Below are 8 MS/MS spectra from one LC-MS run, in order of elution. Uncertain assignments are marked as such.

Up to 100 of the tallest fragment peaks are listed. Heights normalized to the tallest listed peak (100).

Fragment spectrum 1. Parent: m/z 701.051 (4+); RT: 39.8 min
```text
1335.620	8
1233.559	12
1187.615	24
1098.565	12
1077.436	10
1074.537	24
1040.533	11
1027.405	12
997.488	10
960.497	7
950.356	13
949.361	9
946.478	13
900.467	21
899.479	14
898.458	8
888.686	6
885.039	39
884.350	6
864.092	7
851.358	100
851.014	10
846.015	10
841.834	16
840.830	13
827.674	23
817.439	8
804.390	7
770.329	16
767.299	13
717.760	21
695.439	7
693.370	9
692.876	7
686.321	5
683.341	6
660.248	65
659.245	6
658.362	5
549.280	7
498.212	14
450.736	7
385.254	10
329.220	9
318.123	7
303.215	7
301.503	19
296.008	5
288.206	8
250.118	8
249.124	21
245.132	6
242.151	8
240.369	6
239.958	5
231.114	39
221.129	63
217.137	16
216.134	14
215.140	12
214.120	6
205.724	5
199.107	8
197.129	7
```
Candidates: {"FTAGDRVGVGC[+57.0215]FVDSC[+57.0215]REC[+57.0215]EYC[+57.0215]R selected as M+1": "99%"}
Fragment annotation:
| m/z | ion |
|---|---|
| 498.212 | y3 |
| 660.248 | y9²⁺ |
| 717.760 | y10²⁺ |
| 767.299 | y11²⁺ |
| 840.830 | y12²⁺ |
| 949.361 | y14²⁺ |
| 1027.405 | y16²⁺ |
| 770.329 | y18³⁺ |
| 827.674 | y20³⁺ |
| 851.358 | y21³⁺ |
| 885.039 | y22³⁺ |
| 249.124 | b2 |
| 804.390 | b8 |
| 960.497 | b10 |
| 318.123 | y2-NH3 |
| 231.114 | b2-H2O |
| 221.129 | a2 |
| 214.120 | int. GVG |

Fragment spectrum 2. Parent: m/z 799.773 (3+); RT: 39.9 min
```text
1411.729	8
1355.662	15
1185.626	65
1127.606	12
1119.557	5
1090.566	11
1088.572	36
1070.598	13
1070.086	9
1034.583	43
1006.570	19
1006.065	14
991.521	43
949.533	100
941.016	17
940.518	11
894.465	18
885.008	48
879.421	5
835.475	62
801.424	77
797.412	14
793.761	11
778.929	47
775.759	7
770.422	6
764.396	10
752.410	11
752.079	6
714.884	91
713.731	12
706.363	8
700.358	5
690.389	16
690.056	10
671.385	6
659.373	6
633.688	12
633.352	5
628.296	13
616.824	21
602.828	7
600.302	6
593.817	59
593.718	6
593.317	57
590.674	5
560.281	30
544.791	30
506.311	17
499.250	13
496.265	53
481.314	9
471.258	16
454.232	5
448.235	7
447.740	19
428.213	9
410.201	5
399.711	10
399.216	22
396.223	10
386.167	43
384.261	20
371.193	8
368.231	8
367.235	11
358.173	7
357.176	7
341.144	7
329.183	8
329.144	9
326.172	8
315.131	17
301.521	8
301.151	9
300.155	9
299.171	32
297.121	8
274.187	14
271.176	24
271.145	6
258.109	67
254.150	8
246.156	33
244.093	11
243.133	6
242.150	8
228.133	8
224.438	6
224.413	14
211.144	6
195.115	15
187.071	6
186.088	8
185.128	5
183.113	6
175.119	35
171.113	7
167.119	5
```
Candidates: {"AADAGIEVLKPAKPRDEEFLAR selected as M+1": "99%"}
Fragment annotation:
| m/z | ion |
|---|---|
| 175.119 | y1 |
| 246.156 | y2 |
| 506.311 | y4 |
| 764.396 | y6 |
| 879.421 | y7 |
| 714.884 | y12²⁺ |
| 778.929 | y13²⁺ |
| 835.475 | y14²⁺ |
| 885.008 | y15²⁺ |
| 949.533 | y16²⁺ |
| 1006.065 | y17²⁺ |
| 1034.583 | y18²⁺ |
| 1070.086 | y19²⁺ |
| 713.731 | y19³⁺ |
| 1127.606 | y20²⁺ |
| 752.079 | y20³⁺ |
| 775.759 | y21³⁺ |
| 258.109 | b3 |
| 329.144 | b4 |
| 386.167 | b5 |
| 499.250 | b6 |
| 628.296 | b7 |
| 1411.729 | y12-NH3 |
| 706.363 | y12-NH3²⁺ |
| 770.422 | y13-NH3²⁺ |
| 940.518 | y16-H2O²⁺ |
| 941.016 | y16-NH3²⁺ |
| 301.151 | a4 |
| 358.173 | a5 |
| 471.258 | a6 |
| 600.302 | a7 |
| 793.761 | prec-NH3³⁺ |
| 242.150 | int. AGI |
| 244.093 | int. DAG |
| 300.155 | int. GIE |
| 315.131 | int. ADAG |
| 357.176 | int. DAGI |
| 371.193 | int. AGIE |
| 752.410 | y20³⁺ isotope |
| 1006.570 | y17²⁺ isotope |

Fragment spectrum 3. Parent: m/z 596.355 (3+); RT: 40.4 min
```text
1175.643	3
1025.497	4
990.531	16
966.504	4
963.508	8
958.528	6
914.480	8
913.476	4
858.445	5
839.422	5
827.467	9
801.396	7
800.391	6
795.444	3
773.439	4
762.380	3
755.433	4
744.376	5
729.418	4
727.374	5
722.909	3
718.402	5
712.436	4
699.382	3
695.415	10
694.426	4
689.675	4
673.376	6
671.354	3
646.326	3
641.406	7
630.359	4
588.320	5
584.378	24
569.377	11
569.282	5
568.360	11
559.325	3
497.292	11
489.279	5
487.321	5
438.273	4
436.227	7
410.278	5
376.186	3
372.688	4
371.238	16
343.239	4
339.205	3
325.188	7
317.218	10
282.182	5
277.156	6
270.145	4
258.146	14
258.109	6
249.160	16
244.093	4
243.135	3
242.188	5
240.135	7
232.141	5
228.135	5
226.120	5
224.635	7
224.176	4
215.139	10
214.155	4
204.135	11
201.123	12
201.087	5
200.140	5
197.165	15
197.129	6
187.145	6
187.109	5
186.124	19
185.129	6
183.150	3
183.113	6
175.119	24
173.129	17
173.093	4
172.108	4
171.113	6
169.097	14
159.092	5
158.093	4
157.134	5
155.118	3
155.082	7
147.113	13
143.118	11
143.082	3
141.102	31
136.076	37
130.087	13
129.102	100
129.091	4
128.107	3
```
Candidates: {"KITVGIK[+57.0215]YDQPGLGLK": "85%"}
Fragment annotation:
| m/z | ion |
|---|---|
| 147.113 | y1 |
| 317.218 | y3 |
| 487.321 | y5 |
| 584.378 | y6 |
| 712.436 | y7 |
| 827.467 | y8 |
| 990.531 | y9 |
| 1175.643 | y10 |
| 588.320 | y10²⁺ |
| 673.376 | y12²⁺ |
| 722.909 | y13²⁺ |
| 773.439 | y14²⁺ |
| 242.188 | b2 |
| 343.239 | b3 |
| 129.102 | y1-H2O |
| 130.087 | y1-NH3 |
| 695.415 | y7-NH3 |
| 224.176 | b2-H2O |
| 755.433 | b14-H2O²⁺ |
| 228.135 | int. GLG |
| 240.135 | int. TVG-H2O |
| 258.146 | int. TVG |
| 325.188 | int. PGLG |
| 438.273 | int. PGLGL |
| 136.076 | Imm-Y |

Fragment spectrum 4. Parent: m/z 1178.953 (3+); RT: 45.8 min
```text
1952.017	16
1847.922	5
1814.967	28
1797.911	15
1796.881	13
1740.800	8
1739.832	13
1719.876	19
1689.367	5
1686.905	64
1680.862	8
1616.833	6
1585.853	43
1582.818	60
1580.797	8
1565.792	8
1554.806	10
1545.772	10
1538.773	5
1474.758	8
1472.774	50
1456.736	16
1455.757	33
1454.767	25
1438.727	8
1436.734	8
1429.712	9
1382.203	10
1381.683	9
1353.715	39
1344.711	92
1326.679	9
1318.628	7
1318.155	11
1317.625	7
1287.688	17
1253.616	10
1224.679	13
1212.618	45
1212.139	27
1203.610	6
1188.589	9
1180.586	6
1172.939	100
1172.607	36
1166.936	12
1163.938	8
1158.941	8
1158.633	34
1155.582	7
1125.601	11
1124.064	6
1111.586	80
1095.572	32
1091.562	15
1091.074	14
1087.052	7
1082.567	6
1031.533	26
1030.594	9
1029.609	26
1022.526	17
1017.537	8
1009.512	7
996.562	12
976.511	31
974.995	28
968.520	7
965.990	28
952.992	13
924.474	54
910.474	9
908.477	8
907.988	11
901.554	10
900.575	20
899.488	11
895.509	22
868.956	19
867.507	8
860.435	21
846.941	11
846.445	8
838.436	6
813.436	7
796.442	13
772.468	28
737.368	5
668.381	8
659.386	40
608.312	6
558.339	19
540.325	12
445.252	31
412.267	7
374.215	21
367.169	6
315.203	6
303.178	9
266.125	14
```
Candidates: {"RAALQQQVTDLETQHQTLQGEEEKLTLAAQR selected as M+1": "99%"}
Fragment annotation:
| m/z | ion |
|---|---|
| 303.178 | y2 |
| 374.215 | y3 |
| 445.252 | y4 |
| 558.339 | y5 |
| 659.386 | y6 |
| 772.468 | y7 |
| 900.575 | y8 |
| 1029.609 | y9 |
| 1158.633 | y10 |
| 1287.688 | y11 |
| 1344.711 | y12 |
| 1472.774 | y13 |
| 1585.853 | y14 |
| 1686.905 | y15 |
| 1814.967 | y16 |
| 907.988 | y16²⁺ |
| 1952.017 | y17 |
| 976.511 | y17²⁺ |
| 1091.074 | y19²⁺ |
| 1155.582 | y20²⁺ |
| 1212.139 | y21²⁺ |
| 1689.367 | y30²⁺ |
| 412.267 | b4 |
| 540.325 | b5 |
| 668.381 | b6 |
| 796.442 | b7 |
| 895.509 | b8 |
| 996.562 | b9 |
| 1111.586 | b10 |
| 1224.679 | b11 |
| 1353.715 | b12 |
| 1454.767 | b13 |
| 1582.818 | b14 |
| 1719.876 | b15 |
| 860.435 | b15²⁺ |
| 1847.922 | b16 |
| 924.474 | b16²⁺ |
| 974.995 | b17²⁺ |
| 1031.533 | b18²⁺ |
| 1095.572 | b19²⁺ |
| 1124.064 | b20²⁺ |
| 1188.589 | b21²⁺ |
| 1317.625 | b23²⁺ |
| 1381.683 | b24²⁺ |
| 1580.797 | b28²⁺ |
| 1326.679 | y12-H2O |
| 1455.757 | y13-NH3 |
| 1797.911 | y16-NH3 |
| 899.488 | y16-NH3²⁺ |
| 1082.567 | y19-NH3²⁺ |
| 1203.610 | y21-NH3²⁺ |
| 1680.862 | y30-NH3²⁺ |
| 1436.734 | b13-H2O |
| 1565.792 | b14-NH3 |
| 965.990 | b17-H2O²⁺ |
| 1022.526 | b18-H2O²⁺ |
| 1087.052 | b19-NH3²⁺ |
| 1429.712 | b25-NH3²⁺ |
| 1172.607 | prec-H2O³⁺ |
| 1172.939 | prec-NH3³⁺ |
| 266.125 | int. QH |

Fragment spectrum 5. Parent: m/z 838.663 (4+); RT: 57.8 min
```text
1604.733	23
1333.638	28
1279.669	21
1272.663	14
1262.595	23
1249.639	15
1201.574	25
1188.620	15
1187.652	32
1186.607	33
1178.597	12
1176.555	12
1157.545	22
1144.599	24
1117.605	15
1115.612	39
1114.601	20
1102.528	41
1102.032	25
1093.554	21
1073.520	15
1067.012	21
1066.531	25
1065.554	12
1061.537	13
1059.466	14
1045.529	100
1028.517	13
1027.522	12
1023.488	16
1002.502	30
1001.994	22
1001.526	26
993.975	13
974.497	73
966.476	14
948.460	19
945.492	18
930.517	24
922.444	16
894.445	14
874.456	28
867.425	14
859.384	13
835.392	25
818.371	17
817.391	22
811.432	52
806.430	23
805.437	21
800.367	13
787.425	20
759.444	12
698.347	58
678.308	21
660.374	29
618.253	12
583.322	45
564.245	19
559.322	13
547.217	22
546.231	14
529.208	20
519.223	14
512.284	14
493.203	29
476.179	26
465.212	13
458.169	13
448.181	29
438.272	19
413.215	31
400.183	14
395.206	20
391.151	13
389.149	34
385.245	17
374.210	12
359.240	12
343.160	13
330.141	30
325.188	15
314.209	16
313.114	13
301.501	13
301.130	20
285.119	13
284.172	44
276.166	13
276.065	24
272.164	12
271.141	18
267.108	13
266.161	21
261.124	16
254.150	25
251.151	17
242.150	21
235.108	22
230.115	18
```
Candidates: {"TGGNYAASLLAQAEAAQKGC[+57.0215]DQVAYLDAVEHK selected as M+2": "99%"}
Fragment annotation:
| m/z | ion |
|---|---|
| 284.172 | y2 |
| 413.215 | y3 |
| 512.284 | y4 |
| 583.322 | y5 |
| 698.347 | y6 |
| 811.432 | y7 |
| 974.497 | y8 |
| 1045.529 | y9 |
| 1144.599 | y10 |
| 1272.663 | y11 |
| 1604.733 | y14 |
| 966.476 | y17²⁺ |
| 1001.994 | y18²⁺ |
| 1102.032 | y20²⁺ |
| 1201.574 | y22²⁺ |
| 330.141 | b4 |
| 493.203 | b5 |
| 564.245 | b6 |
| 835.392 | b9 |
| 266.161 | y2-H2O |
| 395.206 | y3-H2O |
| 1027.522 | y9-H2O |
| 1028.517 | y9-NH3 |
| 922.444 | y16-NH3²⁺ |
| 1157.545 | y21-NH3²⁺ |
| 313.114 | b4-NH3 |
| 476.179 | b5-NH3 |
| 546.231 | b6-H2O |
| 547.217 | b6-NH3 |
| 618.253 | b7-NH3 |
| 817.391 | b9-H2O |
| 818.371 | b9-NH3 |
| 1002.502 | b11-NH3 |
| 465.212 | a5 |
| 230.115 | int. AAS |
| 235.108 | int. YA |
| 267.108 | int. EH |
| 271.141 | int. AQA |
| 276.065 | int. C[+57.0215]D |
| 314.209 | int. SLL |
| 343.160 | int. DQV |
| 385.245 | int. ASLL |
| 400.183 | int. AQAE |
| 1102.528 | y20²⁺ isotope |

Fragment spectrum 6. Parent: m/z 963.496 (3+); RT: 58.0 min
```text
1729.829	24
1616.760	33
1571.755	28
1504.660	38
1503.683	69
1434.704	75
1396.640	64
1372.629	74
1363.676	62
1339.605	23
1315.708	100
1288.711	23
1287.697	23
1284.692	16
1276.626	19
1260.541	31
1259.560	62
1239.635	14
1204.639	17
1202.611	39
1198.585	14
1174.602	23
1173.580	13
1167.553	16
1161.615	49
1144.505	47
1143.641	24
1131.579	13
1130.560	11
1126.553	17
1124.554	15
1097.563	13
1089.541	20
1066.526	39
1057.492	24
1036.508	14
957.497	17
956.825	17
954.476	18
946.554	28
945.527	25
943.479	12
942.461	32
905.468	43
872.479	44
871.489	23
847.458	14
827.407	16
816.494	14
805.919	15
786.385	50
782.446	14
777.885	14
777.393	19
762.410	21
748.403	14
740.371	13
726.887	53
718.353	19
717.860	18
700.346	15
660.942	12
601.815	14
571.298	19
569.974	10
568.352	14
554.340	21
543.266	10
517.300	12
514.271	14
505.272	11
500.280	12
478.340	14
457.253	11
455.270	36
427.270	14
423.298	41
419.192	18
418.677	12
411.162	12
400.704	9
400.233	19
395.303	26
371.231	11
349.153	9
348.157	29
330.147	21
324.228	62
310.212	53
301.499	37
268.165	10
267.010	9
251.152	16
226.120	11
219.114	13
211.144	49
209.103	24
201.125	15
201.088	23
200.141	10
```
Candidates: {"GDFGTIVRENLIHASDSEESAIRELK selected as M+2": "90%"}
Fragment annotation:
| m/z | ion |
|---|---|
| 816.494 | y7 |
| 945.527 | y8 |
| 1161.615 | y10 |
| 1276.626 | y11 |
| 1363.676 | y12 |
| 1434.704 | y13 |
| 717.860 | y13²⁺ |
| 1571.755 | y14 |
| 786.385 | y14²⁺ |
| 1089.541 | b10 |
| 1202.611 | b11 |
| 601.815 | b11²⁺ |
| 1315.708 | b12 |
| 726.887 | b13²⁺ |
| 762.410 | b14²⁺ |
| 805.919 | b15²⁺ |
| 371.231 | y3-H2O |
| 400.233 | y7-NH3²⁺ |
| 777.393 | y14-H2O²⁺ |
| 777.885 | y14-NH3²⁺ |
| 957.497 | b9-H2O |
| 956.825 | prec-H2O³⁺ |
| 411.162 | int. HASD |

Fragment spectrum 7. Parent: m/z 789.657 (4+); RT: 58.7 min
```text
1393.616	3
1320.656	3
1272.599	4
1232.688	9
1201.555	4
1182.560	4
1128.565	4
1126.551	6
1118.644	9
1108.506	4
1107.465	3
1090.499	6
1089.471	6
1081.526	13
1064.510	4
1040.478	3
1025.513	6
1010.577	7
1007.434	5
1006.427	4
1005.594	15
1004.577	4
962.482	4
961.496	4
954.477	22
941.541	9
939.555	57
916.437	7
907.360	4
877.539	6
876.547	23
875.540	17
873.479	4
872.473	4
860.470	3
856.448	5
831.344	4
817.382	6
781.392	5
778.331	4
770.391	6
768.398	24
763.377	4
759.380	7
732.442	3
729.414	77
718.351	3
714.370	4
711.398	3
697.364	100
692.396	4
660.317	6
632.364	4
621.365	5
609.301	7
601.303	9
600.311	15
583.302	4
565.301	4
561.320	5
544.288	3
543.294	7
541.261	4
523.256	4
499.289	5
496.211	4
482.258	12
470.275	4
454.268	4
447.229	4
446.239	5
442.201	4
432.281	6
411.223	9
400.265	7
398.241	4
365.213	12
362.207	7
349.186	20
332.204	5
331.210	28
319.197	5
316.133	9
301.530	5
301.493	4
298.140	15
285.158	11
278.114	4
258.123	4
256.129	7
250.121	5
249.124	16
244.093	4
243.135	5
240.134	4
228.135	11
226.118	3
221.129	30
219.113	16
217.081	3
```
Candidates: {"AFLNYTASEEGQKVLSDAGYAPLPAEIATK selected as M+1": "90%"}
Fragment annotation:
| m/z | ion |
|---|---|
| 319.197 | y3 |
| 432.281 | y4 |
| 561.320 | y5 |
| 632.364 | y6 |
| 729.414 | y7 |
| 365.213 | y7²⁺ |
| 939.555 | y9 |
| 470.275 | y9²⁺ |
| 1010.577 | y10 |
| 219.113 | b2 |
| 446.239 | b4 |
| 609.301 | b5 |
| 781.392 | b7 |
| 544.288 | y5-NH3 |
| 711.398 | y7-H2O |
| 763.377 | b7-H2O |
| 1108.506 | b10-H2O |
| 1064.510 | b20-NH3²⁺ |
| 244.093 | int. DAG |
| 298.140 | int. PAE |
| 411.223 | int. LPAE |
| 482.258 | int. PAEIA |
| 621.365 | int. PLPAEI |

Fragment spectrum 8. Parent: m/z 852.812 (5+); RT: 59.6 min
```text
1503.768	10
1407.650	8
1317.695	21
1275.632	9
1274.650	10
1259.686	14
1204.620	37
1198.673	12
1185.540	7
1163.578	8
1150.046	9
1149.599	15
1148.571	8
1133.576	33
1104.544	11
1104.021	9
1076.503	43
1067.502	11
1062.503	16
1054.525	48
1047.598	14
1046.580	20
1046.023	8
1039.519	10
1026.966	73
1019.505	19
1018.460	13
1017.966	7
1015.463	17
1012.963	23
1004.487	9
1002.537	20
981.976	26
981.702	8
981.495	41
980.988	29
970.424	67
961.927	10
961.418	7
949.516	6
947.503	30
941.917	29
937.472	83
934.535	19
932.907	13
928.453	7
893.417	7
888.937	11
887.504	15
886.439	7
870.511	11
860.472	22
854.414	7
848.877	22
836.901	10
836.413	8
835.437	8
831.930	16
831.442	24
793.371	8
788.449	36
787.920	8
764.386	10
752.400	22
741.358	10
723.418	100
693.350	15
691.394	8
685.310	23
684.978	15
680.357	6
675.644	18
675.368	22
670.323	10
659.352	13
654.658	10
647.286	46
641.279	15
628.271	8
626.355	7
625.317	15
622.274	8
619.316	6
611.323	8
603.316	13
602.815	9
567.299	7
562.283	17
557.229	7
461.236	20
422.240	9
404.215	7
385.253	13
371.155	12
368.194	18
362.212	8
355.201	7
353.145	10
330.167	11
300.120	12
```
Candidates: {"ETGEVREVDRSEHGDADGLVFSPDSAWLAWSHPGPSPLR selected as M+1": "70%", "ETGEVREVDRSEHGDADGLVFSPDSAWIAWSHPGPSPLR selected as M+1": "30%"}
Fragment annotation (top candidate):
| m/z | ion |
|---|---|
| 385.253 | y3 |
| 626.355 | y6 |
| 723.418 | y7 |
| 362.212 | y7²⁺ |
| 860.472 | y8 |
| 947.503 | y9 |
| 1133.576 | y10 |
| 567.299 | y10²⁺ |
| 1204.620 | y11 |
| 602.815 | y11²⁺ |
| 1317.695 | y12 |
| 659.352 | y12²⁺ |
| 1503.768 | y13 |
| 752.400 | y13²⁺ |
| 787.920 | y14²⁺ |
| 831.442 | y15²⁺ |
| 888.937 | y16²⁺ |
| 937.472 | y17²⁺ |
| 625.317 | y17³⁺ |
| 980.988 | y18²⁺ |
| 1054.525 | y19²⁺ |
| 1015.463 | b9 |
| 848.877 | b15²⁺ |
| 941.917 | b17²⁺ |
| 628.271 | b17³⁺ |
| 970.424 | b18²⁺ |
| 647.286 | b18³⁺ |
| 1026.966 | b19²⁺ |
| 684.978 | b19³⁺ |
| 1076.503 | b20²⁺ |
| 1150.046 | b21²⁺ |
| 928.453 | y17-H2O²⁺ |
| 1046.023 | y19-NH3²⁺ |
| 685.310 | b12-H2O²⁺ |
| 932.907 | b17-H2O²⁺ |
| 961.418 | b18-H2O²⁺ |
| 961.927 | b18-NH3²⁺ |
| 1017.966 | b19-H2O²⁺ |
| 1018.460 | b19-NH3²⁺ |
| 1067.502 | b20-H2O²⁺ |
| 300.120 | int. SPD |
| 371.155 | int. PDSA |
| 670.323 | int. PDSAWL |
| 603.316 | y11²⁺ isotope |
| 981.495 | y18²⁺ isotope |

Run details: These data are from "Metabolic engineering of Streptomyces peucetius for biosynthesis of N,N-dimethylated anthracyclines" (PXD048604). Source species: Streptomyces peucetius subsp. caesius. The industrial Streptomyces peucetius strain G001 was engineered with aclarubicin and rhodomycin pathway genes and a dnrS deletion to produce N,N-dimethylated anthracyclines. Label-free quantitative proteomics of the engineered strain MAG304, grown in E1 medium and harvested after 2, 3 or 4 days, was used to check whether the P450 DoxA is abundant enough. enzyme=trypsin. Peptides were fragmented with HCD and the spectra were recorded on Q Exactive HF.